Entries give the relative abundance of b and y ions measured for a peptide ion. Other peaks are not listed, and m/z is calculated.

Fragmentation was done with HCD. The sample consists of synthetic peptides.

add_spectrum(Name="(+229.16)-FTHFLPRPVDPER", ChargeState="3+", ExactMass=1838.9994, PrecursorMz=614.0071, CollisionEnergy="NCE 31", mz_values=[175.119,308.176,377.239,381.710,401.214,438.252,478.286,564.829,615.345,712.362,720.404,732.391,762.414,833.451,875.498], intensity_values=[16,2,2,3,61,1,2,4,3,4,100,1,3,10,3], ann=["y1","b3^2","b1","b4^2","y3","b5^2","b2","b7^2","b3","y6","b10^2","y12^2","b4","b12^2","b5"])

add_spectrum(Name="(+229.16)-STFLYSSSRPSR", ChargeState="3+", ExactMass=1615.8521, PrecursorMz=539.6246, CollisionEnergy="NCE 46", mz_values=[175.119,258.156,262.151,301.672,317.202,345.188,359.204,388.704,418.250,470.236,526.778,565.318,600.312,650.836,678.402,689.369,721.878,776.401,841.466,928.498,939.464,1052.548], intensity_values=[42,1,3,3,20,5,39,2,82,5,5,100,4,2,42,4,2,5,6,2,6,3], ann=["y1","y4^2","y2","y5^2","b1","y6^2","y3","y7^2","b2","y8^2","y9^2","b3","y10^2","y11^2","b4","y6","b11^2","y7","b5","b6","y8","y9"])

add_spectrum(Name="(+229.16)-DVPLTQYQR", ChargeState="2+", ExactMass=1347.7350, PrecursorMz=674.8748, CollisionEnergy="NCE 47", mz_values=[175.119,303.178,345.197,444.266,466.241,541.318,594.299,654.402,695.347,755.450,808.431,883.509,905.484,1004.552], intensity_values=[28,4,100,55,4,13,2,14,4,4,2,1,7,8], ann=["y1","y2","b1","b2","y3","b3","y4","b4","y5","b5","y6","b6","y7","y8"])

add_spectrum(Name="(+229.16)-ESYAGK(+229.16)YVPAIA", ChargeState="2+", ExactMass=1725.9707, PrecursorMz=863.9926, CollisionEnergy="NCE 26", mz_values=[203.139,359.213,371.229,446.245,470.297,547.816,609.308,629.348,678.882,680.345,727.408,762.927,819.469,1047.640,1118.677,1257.688,1356.756,1368.772], intensity_values=[2,4,13,2,1,3,1,15,100,2,3,35,52,2,1,3,11,2], ann=["y2","b1","y4","b2","y5","b6^2","b3","b7^2","b8^2","b4","b9^2","b10^2","b11^2","y8","y9","b7","b8","y11"])

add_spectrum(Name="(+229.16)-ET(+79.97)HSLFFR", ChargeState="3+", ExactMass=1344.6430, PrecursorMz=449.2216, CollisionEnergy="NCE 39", mz_values=[175.119,322.187,339.147,359.213,382.663,403.719,469.256,582.340,669.372,806.431], intensity_values=[76,34,7,50,4,2,100,59,80,3], ann=["y1","y2","b3^2","b1","b4^2","y6^2","y3","y4","y5","y6"])

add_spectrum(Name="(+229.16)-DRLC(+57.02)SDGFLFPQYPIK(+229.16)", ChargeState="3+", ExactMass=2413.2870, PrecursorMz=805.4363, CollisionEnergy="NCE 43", mz_values=[251.153,293.710,345.197,376.276,387.710,431.226,488.740,489.360,501.298,517.250,586.413,590.785,614.382,647.327,720.861,749.476,877.534,974.587,976.472,1033.493,1180.562,1293.646], intensity_values=[2,9,8,83,1,1,47,24,4,28,100,35,1,15,3,21,2,5,16,8,8,3], ann=["b2^2","y3^2","b1","y1","b4^2","b5^2","b6^2","y2","b2","b7^2","y3","b8^2","b3","b9^2","b10^2","y4","y5","y6","b6","b7","b8","b9"])

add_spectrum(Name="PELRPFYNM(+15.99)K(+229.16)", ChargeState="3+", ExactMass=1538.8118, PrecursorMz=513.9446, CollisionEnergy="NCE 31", mz_values=[227.103,248.648,262.159,297.174,319.181,340.187,370.708,376.276,400.712,452.240,496.288,509.261,522.773,523.311,582.779,593.341,600.823,637.354,657.366,721.887,740.409,800.417,903.472,1017.515,1044.539], intensity_values=[33,5,7,3,8,2,15,46,2,13,13,20,7,18,2,2,11,20,89,100,31,3,20,11,5], ann=["b2","b4^2","y2^2","b5^2","y3^2","b3","b6^2","y1","y4^2","b7^2","b4","b8^2","y6^2","y2","b9^2","b5","y7^2","y3","y8^2","y9^2","b6","y4","b7","b8","y6"])